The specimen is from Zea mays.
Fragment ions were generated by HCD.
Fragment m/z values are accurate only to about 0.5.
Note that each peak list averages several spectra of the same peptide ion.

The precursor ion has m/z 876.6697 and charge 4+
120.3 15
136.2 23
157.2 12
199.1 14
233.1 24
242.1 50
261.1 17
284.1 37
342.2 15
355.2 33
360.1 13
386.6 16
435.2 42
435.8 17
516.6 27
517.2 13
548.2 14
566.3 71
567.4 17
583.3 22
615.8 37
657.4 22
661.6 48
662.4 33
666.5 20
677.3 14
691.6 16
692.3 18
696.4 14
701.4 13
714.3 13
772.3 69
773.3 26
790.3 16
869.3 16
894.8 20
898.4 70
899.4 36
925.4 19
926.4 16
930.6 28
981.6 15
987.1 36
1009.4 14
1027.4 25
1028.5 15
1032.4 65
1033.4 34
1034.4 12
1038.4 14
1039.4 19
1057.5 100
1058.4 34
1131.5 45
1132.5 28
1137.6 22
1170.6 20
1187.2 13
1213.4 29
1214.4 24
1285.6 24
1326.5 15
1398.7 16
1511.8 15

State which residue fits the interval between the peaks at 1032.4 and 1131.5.
That is a gap of 99.1, so it matches valine (V) (residue mass 99.1).

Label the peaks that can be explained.
- 714.3: y7
- 898.4: y9
- 1027.4: y10
- 1213.4: y11
- 1326.5: y12
- 894.8: y16(2+)
- 930.6: y17(2+)
- 987.1: y18(2+)
- 1137.6: y21(2+)
- 1187.2: y22(2+)
- 772.3: b7
- 386.6: b7(2+)
- 869.3: b8
- 435.2: b8(2+)
- 1032.4: b9
- 1131.5: b10
- 566.3: b10(2+)
- 615.8: b11(2+)
- 666.5: b12(2+)
- 1009.4: y10-H2O
- 773.3: b7 M+1
- 899.4: y9 M+1
- 1028.5: y10 M+1
- 1033.4: b9 M+1
- 1132.5: b10 M+1
- 1214.4: y11 M+1

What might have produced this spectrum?
RPASNMDPYVVTSLIAETTMLWEPSHSNGDGK [0.98]